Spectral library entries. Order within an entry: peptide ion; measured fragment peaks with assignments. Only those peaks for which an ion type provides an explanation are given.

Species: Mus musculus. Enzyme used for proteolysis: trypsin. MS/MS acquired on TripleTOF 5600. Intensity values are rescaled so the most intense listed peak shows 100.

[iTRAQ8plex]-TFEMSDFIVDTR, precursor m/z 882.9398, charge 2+
158.092/4%[y1-NH3] 175.119/11%[y1] 259.141/5%[y2-NH3] 276.167/100%[y2] 374.167/3%[y3-NH3]
391.196/4%[y3] 406.257/9%[b1] 473.239/2%[y4-NH3] 490.262/3%[y4] 525.330/3%[a2]
535.313/2%[b2-H2O] 553.322/6%[b2] 603.350/3%[y5] 654.374/3%[a3] 664.355/2%[b3-H2O]
682.367/13%[b3] 750.414/32%[y6] 813.411/5%[b4] 865.442/3%[y7] 873.933/8%[precursor-H2O++]
900.433/2%[b5] 952.471/6%[y8] 997.472/2%[b6-H2O] 1015.466/22%[b6] 1083.511/14%[y9]
1162.529/11%[b7] 1212.562/6%[y10] 1275.637/7%[b8] 1359.630/25%[y11] 1374.692/4%[b9]
1471.691/2%[b10-H2O] 1489.721/21%[b10]
Assignment confidence: 99%

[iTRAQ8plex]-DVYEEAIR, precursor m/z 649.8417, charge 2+
136.075/29%[immonium Y] 175.119/80%[y1] 359.239/58%[y3] 420.236/100%[b1] 488.281/53%[y4]
519.312/42%[b2] 617.323/40%[y5] 682.377/20%[b3] 780.392/45%[y6] 811.411/29%[b4]
879.466/89%[y7] 940.473/26%[b5] 993.475/22%[b6-H2O] 1011.493/55%[b6] 1124.572/25%[b7]
Assignment confidence: 99%

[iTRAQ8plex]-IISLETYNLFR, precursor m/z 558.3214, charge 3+
136.075/29%[immonium Y] 158.091/6%[y1-NH3] 173.129/17%[internal IS-CO] 175.118/21%[y1] 183.112/6%[internal IS-H2O]
200.140/6%[internal NL-CO] 201.122/5%[internal IS] 228.133/4%[internal NL] 237.123/16%[internal TY-CO] 265.118/5%[internal TY]
278.114/13%[internal YN] 305.162/3%[y2-NH3] 305.211/5%[whole tag] 322.188/12%[y2] 379.163/7%[internal TYN]
390.300/14%[a1] 391.197/3%[internal YNL] 418.294/100%[b1] 435.273/10%[y3] 503.384/4%[a2]
531.379/25%[b2] 532.288/15%[y4-NH3] 549.315/29%[y4] 590.418/5%[a3] 600.399/43%[b3-H2O]
618.411/27%[b3] 695.355/3%[y5-NH3] 712.379/31%[y5] 713.489/4%[b4-H2O] 731.492/6%[b4]
813.426/43%[y6] 860.530/4%[b5] 924.466/21%[y7-H2O] 942.472/21%[y7] 1055.557/5%[y8]
1124.591/4%[y9-H2O] 1142.584/10%[y9]
Assignment confidence: 99%